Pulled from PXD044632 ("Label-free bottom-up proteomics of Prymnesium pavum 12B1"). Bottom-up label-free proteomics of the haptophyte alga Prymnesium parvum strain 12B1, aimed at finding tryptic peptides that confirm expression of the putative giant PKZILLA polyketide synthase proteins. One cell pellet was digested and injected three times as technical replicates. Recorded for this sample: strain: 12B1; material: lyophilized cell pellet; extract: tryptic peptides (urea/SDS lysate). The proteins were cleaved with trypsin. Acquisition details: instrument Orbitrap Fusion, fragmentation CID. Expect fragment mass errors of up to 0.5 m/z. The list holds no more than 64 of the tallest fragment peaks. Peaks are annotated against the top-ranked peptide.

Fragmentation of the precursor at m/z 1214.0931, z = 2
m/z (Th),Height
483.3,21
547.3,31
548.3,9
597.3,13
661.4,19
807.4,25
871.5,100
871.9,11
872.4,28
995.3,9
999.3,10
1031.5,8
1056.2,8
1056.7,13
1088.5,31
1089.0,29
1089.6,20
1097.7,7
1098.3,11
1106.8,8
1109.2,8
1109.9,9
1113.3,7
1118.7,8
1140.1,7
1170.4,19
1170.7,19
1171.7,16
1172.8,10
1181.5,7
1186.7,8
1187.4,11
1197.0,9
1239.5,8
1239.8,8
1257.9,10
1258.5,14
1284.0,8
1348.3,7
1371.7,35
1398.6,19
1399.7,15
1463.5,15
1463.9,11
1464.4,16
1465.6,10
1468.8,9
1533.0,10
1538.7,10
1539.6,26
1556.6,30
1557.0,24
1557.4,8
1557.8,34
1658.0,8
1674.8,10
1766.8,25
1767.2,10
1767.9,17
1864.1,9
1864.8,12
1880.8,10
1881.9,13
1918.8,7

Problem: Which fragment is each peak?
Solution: 547.3 (y4); 548.3 (y4 13C); 661.4 (y5); 871.5 (y7); 999.3 (y8); 1056.7 (y9); 1170.4 (y10); 1239.8 (b12-H2O); 1257.9 (b12); 1371.7 (b13); 1398.6 (y12); 1399.7 (y12 13C); 1538.7 (b15-H2O); 1556.6 (b15); 1658.0 (y14-NH3); 1674.8 (y14); 1766.8 (b17); 1864.1 (b18-NH3); 1880.8 (b18); 1881.9 (b18 13C); 1918.8 (y16)

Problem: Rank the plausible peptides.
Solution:
  GPAVLAEDYLDINGQPINPQM[Oxidation]R	99%

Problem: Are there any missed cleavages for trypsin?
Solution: Missed sites: 0.

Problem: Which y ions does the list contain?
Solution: y4, y5, y7, y8, y9, y10, y12, y14 and y16.

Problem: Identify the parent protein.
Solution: Vacuolar proton pump subunit B (AB1Y20_020079, A0AB34JWJ6), residues 117 to 138.

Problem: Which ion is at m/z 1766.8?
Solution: Assignment for m/z 1766.8: b17, i.e. the first 17 residues (GPAVLAEDYLDINGQPI), charge 1+.